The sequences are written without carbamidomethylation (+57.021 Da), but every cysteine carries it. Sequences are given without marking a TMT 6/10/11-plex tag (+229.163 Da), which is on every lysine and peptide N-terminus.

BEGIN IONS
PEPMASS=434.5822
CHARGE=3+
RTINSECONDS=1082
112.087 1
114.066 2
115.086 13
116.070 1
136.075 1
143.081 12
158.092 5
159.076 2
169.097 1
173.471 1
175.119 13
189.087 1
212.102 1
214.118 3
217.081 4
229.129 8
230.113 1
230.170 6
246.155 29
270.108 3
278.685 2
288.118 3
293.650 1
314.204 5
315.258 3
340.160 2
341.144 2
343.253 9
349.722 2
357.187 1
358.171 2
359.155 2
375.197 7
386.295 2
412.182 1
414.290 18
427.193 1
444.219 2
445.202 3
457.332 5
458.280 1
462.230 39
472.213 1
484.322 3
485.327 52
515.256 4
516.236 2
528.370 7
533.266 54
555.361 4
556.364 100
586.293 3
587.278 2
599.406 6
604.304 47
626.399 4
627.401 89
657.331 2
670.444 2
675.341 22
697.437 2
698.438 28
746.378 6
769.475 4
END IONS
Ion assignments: 112.09 (imm(R-NH3)) | 115.09 (internal-AA-CO) | 143.08 (internal-AA) | 158.09 (y1-NH3) | 159.08 (internal-AS) | 175.12 (y1) | 189.09 (internal-SE-CO) | 212.10 (internal-AAS-H2O) | 214.12 (internal-AAA) | 217.08 (internal-SE) | 229.13 (y2-NH3) | 230.11 (internal-AAS) | 230.17 (whole tag) | 246.16 (y2) | 270.11 (internal-ASE-H2O) | 288.12 (internal-ASE) | 293.65 (y6-H2O^2) | 315.26 (a1) | 343.25 (b1) | 357.19 (y3-H2O) | 358.17 (y3-NH3) | 359.16 (internal-AASE) | 375.20 (y3) | 386.30 (a2) | 414.29 (b2) | 444.22 (y4-H2O) | 445.20 (y4-NH3) | 457.33 (a3) | 462.23 (y4) | 485.33 (b3) | 515.26 (y5-H2O) | 516.24 (y5-NH3) | 528.37 (a4) | 533.27 (y5) | 556.36 (b4) | 586.29 (y6-H2O) | 587.28 (y6-NH3) | 599.41 (a5) | 604.30 (y6) | 627.40 (b5) | 657.33 (y7-H2O) | 670.44 (a6) | 675.34 (y7) | 698.44 (b6) | 746.38 (y8) | 769.48 (b7)
What it could be:
#1 LAAAAAAASEAR [confident, 99%]
Mods: only the fixed ones | Calculated monoisotopic mass: 1300.7302 Da | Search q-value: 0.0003 | Species: Chaetomium thermophilum | Precursor neutral mass: 1300.725 Da | Residues whose order the peaks leave open: none

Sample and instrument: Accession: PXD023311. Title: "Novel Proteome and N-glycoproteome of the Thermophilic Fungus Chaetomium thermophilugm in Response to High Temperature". The biological material was derived from Thermochaetoides thermophila. Peptides were generated by digestion with trypsin. The peptide ions were fragmented by HCD; the mass spectrometer was Q Exactive Plus.